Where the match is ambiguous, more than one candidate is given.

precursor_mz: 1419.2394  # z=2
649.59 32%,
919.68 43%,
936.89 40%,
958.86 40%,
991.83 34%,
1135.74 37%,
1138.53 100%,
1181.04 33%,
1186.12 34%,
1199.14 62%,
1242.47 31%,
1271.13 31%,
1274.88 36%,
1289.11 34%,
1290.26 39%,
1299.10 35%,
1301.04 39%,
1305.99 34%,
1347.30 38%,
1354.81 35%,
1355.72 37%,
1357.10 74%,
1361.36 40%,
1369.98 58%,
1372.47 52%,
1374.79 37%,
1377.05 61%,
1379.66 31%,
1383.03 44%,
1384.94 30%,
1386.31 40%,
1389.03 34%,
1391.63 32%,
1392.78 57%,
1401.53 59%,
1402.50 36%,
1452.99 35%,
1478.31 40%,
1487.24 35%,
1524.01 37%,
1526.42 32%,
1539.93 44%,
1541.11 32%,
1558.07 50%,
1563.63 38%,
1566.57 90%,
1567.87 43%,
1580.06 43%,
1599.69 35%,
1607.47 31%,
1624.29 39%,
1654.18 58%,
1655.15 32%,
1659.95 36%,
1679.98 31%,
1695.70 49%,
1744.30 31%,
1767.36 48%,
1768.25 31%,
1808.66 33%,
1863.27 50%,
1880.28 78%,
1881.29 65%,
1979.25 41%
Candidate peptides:
1. KYGSNVPLVLLNSFNTDEDTEQILK	fairly confident, 90%
Modified residues: none; Calculated monoisotopic mass: 2836.4495 Da; Error: +5.2 ppm; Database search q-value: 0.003; Neutral mass: 2836.464 Da; Order not shown by the fragments: K1-V6, P7-L8, N15-D17, E18-K25
Explained peaks:
mz,ion
1880.28,y16
1881.29,y16 iso1
1654.18,y14
1863.27,b17
1539.93,y13
1979.25,y17
958.86,b9
1452.99,y12
1299.10,b12
1305.99,y11
1655.15,y14 iso1
1541.11,y13 iso1
649.59,b6

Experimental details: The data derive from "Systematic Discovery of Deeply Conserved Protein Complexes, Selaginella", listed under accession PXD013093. Source species: Selaginella moellendorffii. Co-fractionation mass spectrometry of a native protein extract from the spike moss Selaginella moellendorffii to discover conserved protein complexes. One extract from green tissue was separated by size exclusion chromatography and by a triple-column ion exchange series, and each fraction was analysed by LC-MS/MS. Cleavage enzyme: trypsin. The spectra were recorded on Orbitrap Fusion Lumos. Fragment masses are of low resolution, good to about 0.5 m/z.